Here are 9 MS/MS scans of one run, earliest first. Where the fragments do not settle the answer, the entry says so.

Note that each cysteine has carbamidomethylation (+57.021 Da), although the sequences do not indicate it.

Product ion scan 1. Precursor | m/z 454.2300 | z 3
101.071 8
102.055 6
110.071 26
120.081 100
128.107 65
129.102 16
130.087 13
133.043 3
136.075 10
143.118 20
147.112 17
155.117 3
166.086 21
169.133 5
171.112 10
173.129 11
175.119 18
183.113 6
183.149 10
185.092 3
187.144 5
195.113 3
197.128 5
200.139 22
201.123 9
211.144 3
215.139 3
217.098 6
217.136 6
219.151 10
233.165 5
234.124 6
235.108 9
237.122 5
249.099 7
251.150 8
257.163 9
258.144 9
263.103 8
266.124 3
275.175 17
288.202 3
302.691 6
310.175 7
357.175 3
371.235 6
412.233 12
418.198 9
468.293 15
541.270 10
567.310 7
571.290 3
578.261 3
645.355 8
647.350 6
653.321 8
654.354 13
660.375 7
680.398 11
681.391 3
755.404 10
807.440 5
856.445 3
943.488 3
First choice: (ac)-LFDSTTLEHQK (prob. 99%)
PTMs: acetylation on the N-terminus | Order not shown by the fragments: L1-D3
Peak identities: imm(Q) at 101.071; imm(E) at 102.055; imm(H) at 110.071; imm(F) at 120.081; a_1 at 128.107; y_1-H2O at 129.102; y_1-NH3 at 130.087; y_1 at 147.112; int TL-CO at 187.144; int TL-H2O at 197.128; int TL at 215.139; int FD-CO at 235.108; y_2-H2O at 257.163; y_2-NH3 at 258.144; int FD at 263.103; int HQ at 266.124; y_2 at 275.175; y_3 at 412.233; b_3 at 418.198; y_4 at 541.270; y_5 at 654.354; y_6 at 755.404; y_7 at 856.445; y_8 at 943.488

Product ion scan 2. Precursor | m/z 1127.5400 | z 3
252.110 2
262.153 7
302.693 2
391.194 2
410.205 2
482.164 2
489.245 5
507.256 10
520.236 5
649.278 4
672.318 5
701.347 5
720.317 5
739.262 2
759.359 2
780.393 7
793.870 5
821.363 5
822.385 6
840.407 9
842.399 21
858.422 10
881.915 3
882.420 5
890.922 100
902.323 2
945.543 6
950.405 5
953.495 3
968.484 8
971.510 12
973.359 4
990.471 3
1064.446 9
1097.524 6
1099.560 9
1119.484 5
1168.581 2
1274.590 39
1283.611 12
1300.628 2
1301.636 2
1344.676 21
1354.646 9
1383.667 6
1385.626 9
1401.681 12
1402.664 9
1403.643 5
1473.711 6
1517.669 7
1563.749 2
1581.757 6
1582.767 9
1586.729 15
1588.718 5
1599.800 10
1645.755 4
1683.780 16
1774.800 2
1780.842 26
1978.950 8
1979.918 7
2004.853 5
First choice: APVSSTESVIQSNTPTPPPSQPLNETAEEESR picked at isotope +1 (prob. 90%)
PTMs: none | Order not shown by the fragments: A1-E7, P15-T16, P19-S20, P22-L23, S31-R32
Peak identities: y_4-NH3²⁺ at 252.110; y_2 at 262.153; y_3 at 391.194; int PPSQ at 410.205; int PPPSQ at 507.256; y_4 at 520.236; y_5 at 649.278; b_7 at 672.318; y_6 at 720.317; b_8 at 759.359; y_14²⁺ at 793.870; y_7 at 821.363; b_9-H2O at 840.407; y_15²⁺ at 842.399; b_9 at 858.422; y_16-H2O²⁺ at 881.915; y_16-NH3²⁺ at 882.420; y_16²⁺ at 890.922; y_8 at 950.405; b_10-H2O at 953.495; b_10 at 971.510; y_9 at 1064.446; y_20²⁺ at 1097.524; b_11 at 1099.560; b_12-H2O at 1168.581; y_11 at 1274.590; b_13-NH3 at 1283.611; b_13 at 1300.628; b_13 iso1 at 1301.636; y_25²⁺ at 1354.646; b_14-H2O at 1383.667; y_12-NH3 at 1385.626; b_14 at 1401.681; y_12 at 1402.664; b_16-H2O at 1581.757; b_16-NH3 at 1582.767; y_14 at 1586.729; b_16 at 1599.800; y_31-H2O²⁺ at 1645.755; y_15 at 1683.780; y_16 at 1780.842; y_18 at 1978.950

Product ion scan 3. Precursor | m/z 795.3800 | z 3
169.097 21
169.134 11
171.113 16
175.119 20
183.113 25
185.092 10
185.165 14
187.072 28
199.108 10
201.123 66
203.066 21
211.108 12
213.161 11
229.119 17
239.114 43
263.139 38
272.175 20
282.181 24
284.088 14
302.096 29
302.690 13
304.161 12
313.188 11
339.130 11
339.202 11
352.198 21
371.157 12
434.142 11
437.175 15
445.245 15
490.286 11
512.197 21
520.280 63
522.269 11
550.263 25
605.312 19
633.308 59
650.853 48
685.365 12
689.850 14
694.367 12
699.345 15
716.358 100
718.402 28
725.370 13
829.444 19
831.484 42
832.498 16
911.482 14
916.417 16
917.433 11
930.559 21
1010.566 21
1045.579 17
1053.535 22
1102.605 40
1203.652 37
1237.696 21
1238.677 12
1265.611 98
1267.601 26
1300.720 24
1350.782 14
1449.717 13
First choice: EVGEDYQIAIPDSHLPVSEER picked at isotope +1 (prob. 60%); or EVGEDYQ(deam)IAIPDSHLPVSEER (prob. 30%)
Deamidation and a 13C precursor both add about 1 Da.
Peak identities (first sequence): y_1 at 175.119; a_2 at 201.123; b_2-H2O at 211.108; b_2 at 229.119; int AIP at 282.181; int GED-H2O at 284.088; int GED at 302.096; y_2 at 304.161; int QIA at 313.188; int PDSH at 437.175; b_5-H2O at 512.197; int PDSHL at 550.263; y_11²⁺ at 633.308; y_12²⁺ at 689.850; y_6 at 716.358; y_13²⁺ at 725.370; y_7 at 829.444; y_9 at 1053.535; y_11 at 1265.611; y_13 at 1449.717

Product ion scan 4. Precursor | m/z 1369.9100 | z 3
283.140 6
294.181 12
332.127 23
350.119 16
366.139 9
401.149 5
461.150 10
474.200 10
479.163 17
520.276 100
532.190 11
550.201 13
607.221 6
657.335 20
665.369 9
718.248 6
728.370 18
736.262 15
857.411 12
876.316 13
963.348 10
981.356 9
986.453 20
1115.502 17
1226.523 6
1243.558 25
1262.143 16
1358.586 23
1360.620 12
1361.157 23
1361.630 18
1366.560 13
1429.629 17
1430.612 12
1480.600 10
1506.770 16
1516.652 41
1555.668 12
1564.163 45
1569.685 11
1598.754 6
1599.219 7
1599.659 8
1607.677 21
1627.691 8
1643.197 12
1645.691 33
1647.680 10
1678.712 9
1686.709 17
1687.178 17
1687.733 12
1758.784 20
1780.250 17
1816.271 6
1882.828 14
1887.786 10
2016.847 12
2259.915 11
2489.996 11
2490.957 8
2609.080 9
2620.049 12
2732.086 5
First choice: SMMEAGESASPANILEDDNEEEIESADQEEEAHPEFK (prob. 99%)
PTMs: none | Order not shown by the fragments: S1-M3, P11-I14, L15-E16, N19-E20, P34-E35, F36-K37
Peak identities: int PAN at 283.140; y_2 at 294.181; int MEA at 332.127; b_3 at 350.119; b_4-H2O at 461.150; b_4 at 479.163; y_4 at 520.276; b_5-H2O at 532.190; b_5 at 550.201; b_6 at 607.221; y_5 at 657.335; b_7-H2O at 718.248; y_6 at 728.370; b_7 at 736.262; y_7 at 857.411; b_9-H2O at 876.316; b_10-H2O at 963.348; b_10 at 981.356; y_8 at 986.453; y_9 at 1115.502; y_10-NH3 at 1226.523; y_10 at 1243.558; y_11 at 1358.586; y_23²⁺ at 1366.560; y_12 at 1429.629; y_13 at 1516.652; y_27-NH3²⁺ at 1555.668; y_27²⁺ at 1564.163; y_28²⁺ at 1607.677; y_14-H2O at 1627.691; y_29²⁺ at 1643.197; y_14 at 1645.691; y_30²⁺ at 1686.709; y_15 at 1758.784; y_17 at 2016.847; y_19 at 2259.915; y_21 at 2489.996; y_23 at 2732.086

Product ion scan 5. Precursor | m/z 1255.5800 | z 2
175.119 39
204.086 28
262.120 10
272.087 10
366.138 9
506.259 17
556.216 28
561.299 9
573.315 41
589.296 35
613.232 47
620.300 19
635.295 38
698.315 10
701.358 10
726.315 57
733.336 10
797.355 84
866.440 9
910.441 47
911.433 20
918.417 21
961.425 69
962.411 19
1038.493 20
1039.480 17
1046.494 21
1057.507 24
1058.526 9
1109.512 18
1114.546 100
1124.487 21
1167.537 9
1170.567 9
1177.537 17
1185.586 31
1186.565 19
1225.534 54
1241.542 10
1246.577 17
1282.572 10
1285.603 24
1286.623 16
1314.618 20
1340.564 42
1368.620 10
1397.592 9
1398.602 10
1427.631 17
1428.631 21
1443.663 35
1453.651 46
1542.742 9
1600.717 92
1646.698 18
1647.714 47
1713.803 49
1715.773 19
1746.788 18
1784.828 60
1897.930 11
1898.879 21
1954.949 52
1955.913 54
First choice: (ac)-DNFHGLAIFLDTYPNDETTER (prob. 99%)
PTMs: acetylation on the N-terminus | Order not shown by the fragments: D1-N2, P14-D16, T18-E20
Peak identities: y_1 at 175.119; int NF at 262.120; b_2 at 272.087; y_4 at 506.259; b_4 at 556.216; b_5 at 613.232; y_5 at 635.295; b_6 at 726.315; b_7 at 797.355; b_8 at 910.441; y_8 at 961.425; b_9-H2O at 1039.480; y_18²⁺ at 1046.494; b_9 at 1057.507; y_9 at 1124.487; y_10 at 1225.534; parent-H2O²⁺ at 1246.577; b_11 at 1285.603; y_11 at 1340.564; y_12 at 1453.651; y_13 at 1600.717; y_14 at 1713.803; y_15 at 1784.828; y_16 at 1897.930; y_17 at 1954.949

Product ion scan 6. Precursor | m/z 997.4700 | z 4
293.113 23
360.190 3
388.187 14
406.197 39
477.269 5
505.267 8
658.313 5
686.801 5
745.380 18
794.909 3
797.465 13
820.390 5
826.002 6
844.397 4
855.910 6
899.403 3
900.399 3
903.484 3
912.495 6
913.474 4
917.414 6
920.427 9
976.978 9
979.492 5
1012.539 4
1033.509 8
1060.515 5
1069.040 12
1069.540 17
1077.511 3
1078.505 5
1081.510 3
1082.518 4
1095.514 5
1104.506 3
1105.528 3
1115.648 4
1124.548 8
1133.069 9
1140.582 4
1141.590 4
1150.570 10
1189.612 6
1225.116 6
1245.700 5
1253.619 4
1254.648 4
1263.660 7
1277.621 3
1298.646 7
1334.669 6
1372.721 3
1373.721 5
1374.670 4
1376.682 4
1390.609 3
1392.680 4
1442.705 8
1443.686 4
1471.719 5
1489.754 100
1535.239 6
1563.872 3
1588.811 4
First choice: MQGTNGSQIWDTAFAIQALLEAGGHHRPEFSSCLQK picked at isotope +1 (prob. 85%)
PTMs: only the fixed ones | Order not shown by the fragments: M1-I9, W10-A13, G23-R27, P28-K36
Peak identities: y_14²⁺ at 820.390; y_15²⁺ at 855.910; b_9-H2O at 899.403; b_9-NH3 at 900.399; b_9 at 917.414; y_16²⁺ at 920.427; y_17²⁺ at 976.978; y_18²⁺ at 1033.509; y_19-NH3²⁺ at 1060.515; y_19²⁺ at 1069.040; y_19²⁺ iso1 at 1069.540; y_9-H2O at 1077.511; y_9-NH3 at 1078.505; y_9 at 1095.514; y_20-NH3²⁺ at 1124.548; y_20²⁺ at 1133.069; y_21²⁺ at 1189.612; y_22²⁺ at 1225.116; y_23²⁺ at 1298.646; b_13 at 1390.609; y_27²⁺ at 1535.239

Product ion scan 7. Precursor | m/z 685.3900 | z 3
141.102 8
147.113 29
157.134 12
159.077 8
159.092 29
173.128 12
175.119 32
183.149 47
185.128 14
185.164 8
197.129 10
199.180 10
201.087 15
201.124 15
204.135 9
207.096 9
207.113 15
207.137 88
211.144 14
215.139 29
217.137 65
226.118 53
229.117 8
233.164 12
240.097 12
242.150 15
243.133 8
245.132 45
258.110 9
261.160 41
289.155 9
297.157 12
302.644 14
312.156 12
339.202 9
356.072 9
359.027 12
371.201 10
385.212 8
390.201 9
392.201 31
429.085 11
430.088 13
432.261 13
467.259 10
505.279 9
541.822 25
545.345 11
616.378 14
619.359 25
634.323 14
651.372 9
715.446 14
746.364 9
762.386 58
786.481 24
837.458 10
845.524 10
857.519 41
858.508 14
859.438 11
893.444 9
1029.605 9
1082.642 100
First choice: MLFLEQPLPQAAVALWVK (prob. 99%)
PTMs: none | Order not shown by the fragments: M1-L2, P9-Q10, W16-V17
Peak identities: y_1 at 147.113; int AL-CO at 157.134; imm(W) at 159.092; int PL-CO at 183.149; int AL at 185.128; int PL at 211.144; int LE-CO at 215.139; a_2 at 217.137; int QP at 226.118; int LF-CO at 233.164; int EQ-H2O at 240.097; int AAV at 242.150; int LE at 243.133; b_2 at 245.132; int EQ at 258.110; int LF at 261.160; int PQA at 297.157; int QPL at 339.202; int FLE at 390.201; b_3 at 392.201; y_3 at 432.261; int PQAAV at 467.259; b_4 at 505.279; y_10²⁺ at 541.822; y_4 at 545.345; y_5 at 616.378; b_5 at 634.323; y_6 at 715.446; b_6 at 762.386; y_7 at 786.481; y_8 at 857.519; b_7 at 859.438; y_10 at 1082.642

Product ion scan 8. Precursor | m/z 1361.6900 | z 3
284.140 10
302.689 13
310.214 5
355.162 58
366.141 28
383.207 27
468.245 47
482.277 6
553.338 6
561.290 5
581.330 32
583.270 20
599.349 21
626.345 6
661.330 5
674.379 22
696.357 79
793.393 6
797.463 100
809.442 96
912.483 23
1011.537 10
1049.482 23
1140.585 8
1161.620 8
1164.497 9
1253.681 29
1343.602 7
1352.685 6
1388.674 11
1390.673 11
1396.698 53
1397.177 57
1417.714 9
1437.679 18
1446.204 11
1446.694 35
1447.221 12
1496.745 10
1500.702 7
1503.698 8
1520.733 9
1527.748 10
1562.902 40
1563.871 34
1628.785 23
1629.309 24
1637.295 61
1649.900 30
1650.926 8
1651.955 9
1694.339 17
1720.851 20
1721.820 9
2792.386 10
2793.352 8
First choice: LDPQELLPWVVPN(deam)NQGIAQEEALHLIDEMDLNGDKK (prob. 25%); or LDPQELLPWVVPNN(deam)QGIAQEEALHLIDEMDLNGDKK (prob. 25%); or LDPQELLPWVVPNNQGIAQ(deam)EEALHLIDEMDLNGDKK (prob. 20%); or LDPQELLPWVVPNNQ(deam)GIAQEEALHLIDEMDLNGDKK (prob. 15%)
The site of the modification is ambiguous.
Peak identities (first sequence): int PQE at 355.162; int PWV at 383.207; int PQEL at 468.245; int PWVV at 482.277; y_5 at 561.290; int PQELL at 581.330; b_5 at 583.270; y_6 at 674.379; b_6 at 696.357; b_7 at 809.442; y_9 at 1049.482; y_25-NH3²⁺ at 1388.674; y_12 at 1390.673; y_25²⁺ at 1397.177; y_26-H2O²⁺ at 1437.679; y_26²⁺ at 1446.694; y_13 at 1527.748; y_29-H2O²⁺ at 1628.785; y_29-NH3²⁺ at 1629.309; y_30²⁺ at 1694.339; y_25 at 2793.352

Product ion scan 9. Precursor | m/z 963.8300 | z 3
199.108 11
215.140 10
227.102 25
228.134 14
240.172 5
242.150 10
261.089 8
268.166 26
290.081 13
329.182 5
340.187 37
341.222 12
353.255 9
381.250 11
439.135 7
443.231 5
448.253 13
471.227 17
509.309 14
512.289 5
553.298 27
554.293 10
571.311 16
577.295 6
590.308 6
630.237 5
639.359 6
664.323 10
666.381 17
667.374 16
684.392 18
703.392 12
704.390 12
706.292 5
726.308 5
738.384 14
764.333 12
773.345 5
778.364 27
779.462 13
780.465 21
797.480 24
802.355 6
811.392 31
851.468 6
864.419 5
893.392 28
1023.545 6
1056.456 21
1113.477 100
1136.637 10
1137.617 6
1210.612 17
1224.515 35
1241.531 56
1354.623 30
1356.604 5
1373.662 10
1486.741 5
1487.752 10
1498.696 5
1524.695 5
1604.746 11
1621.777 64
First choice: ETLNLLLPEIMPGLIQGYDNSESSVR picked at isotope +1 (prob. 90%)
PTMs: none | Order not shown by the fragments: E1-L5, P8-I10, P12-L14, S23-R26
Peak identities: int PE-CO at 199.108; int TL at 215.140; int PE at 227.102; int LN at 228.134; int IQ at 242.150; int PGL at 268.166; int TLN at 329.182; int LPE at 340.187; int PGLI at 381.250; y_4 at 448.253; int PEIM at 471.227; int PGLIQ at 509.309; b_5-H2O at 553.298; b_5 at 571.311; y_5 at 577.295; y_6 at 664.323; b_6-H2O at 666.381; b_6-NH3 at 667.374; b_6 at 684.392; y_7 at 778.364; b_7-H2O at 779.462; b_7-H2O iso1 at 780.465; b_7 at 797.480; y_15²⁺ at 811.392; y_8 at 893.392; y_9 at 1056.456; y_10 at 1113.477; b_10 at 1136.637; y_11-NH3 at 1224.515; y_11 at 1241.531; y_12 at 1354.623; y_15-NH3 at 1604.746; y_15 at 1621.777

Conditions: organism=Homo sapiens. Digested with trypsin. The experiment used HCD for fragmentation.